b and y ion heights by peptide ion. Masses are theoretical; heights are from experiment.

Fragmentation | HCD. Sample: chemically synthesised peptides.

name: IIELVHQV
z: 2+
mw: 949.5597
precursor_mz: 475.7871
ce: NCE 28
M/Z & abundance & ion \\
724.399 & 999 & y6 \\
227.175 & 400 & b2 \\
383.204 & 400 & y3 \\
837.483 & 270 & y7 \\
595.356 & 190 & y5 \\
118.086 & 150 & y1 \\
482.272 & 130 & y4 \\
356.218 & 70 & b3 \\
246.145 & 40 & y2 \\
833.488 & 40 & b7 \\
419.245 & 30 & y7 2+ \\

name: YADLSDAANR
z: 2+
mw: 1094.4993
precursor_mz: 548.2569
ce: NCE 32
M/Z & abundance & ion \\
633.295 & 999 & y6 \\
350.135 & 979 & b3 \\
861.406 & 929 & y8 \\
235.108 & 549 & b2 \\
431.236 & 519 & y4 \\
746.379 & 390 & y7 \\
546.263 & 350 & y5 \\
932.443 & 300 & y9 \\
360.199 & 110 & y3 \\
175.119 & 90 & y1 \\
289.162 & 50 & y2 \\
463.219 & 20 & b4 \\
550.251 & 10 & b5 \\

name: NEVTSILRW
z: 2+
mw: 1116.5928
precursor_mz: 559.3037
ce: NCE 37
M/Z & abundance & ion \\
775.446 & 999 & y6 \\
874.515 & 669 & y7 \\
244.093 & 559 & b2 \\
674.398 & 360 & y5 \\
343.161 & 180 & b3 \\
474.282 & 160 & y3 \\
587.366 & 130 & y4 \\
205.097 & 100 & y1 \\
361.198 & 70 & y2 \\
1003.557 & 40 & y8 \\
457.259 & 30 & b8 2+ \\

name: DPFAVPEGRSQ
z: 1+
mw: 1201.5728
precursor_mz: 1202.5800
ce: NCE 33
M/Z & abundance & ion \\
1087.553 & 999 & y10 \\
447.231 & 90 & y4 \\
431.193 & 60 & b4 \\
673.326 & 60 & y6 \\
530.261 & 30 & b5 \\
360.155 & 20 & b3 \\
990.500 & 20 & y9 \\
772.395 & 10 & y7 \\
843.432 & 10 & y8 \\

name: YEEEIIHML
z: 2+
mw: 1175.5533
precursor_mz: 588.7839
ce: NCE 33
M/Z & abundance & ion \\
400.201 & 999 & y3 \\
293.113 & 749 & b2 \\
884.455 & 549 & y7 \\
513.285 & 320 & y4 \\
1013.497 & 260 & y8 \\
626.369 & 180 & y5 \\
755.412 & 180 & y6 \\
422.156 & 130 & b3 \\
132.102 & 110 & y1 \\
263.142 & 80 & y2 \\
551.198 & 70 & b4 \\
664.282 & 50 & b5 \\
457.716 & 40 & b7 2+ \\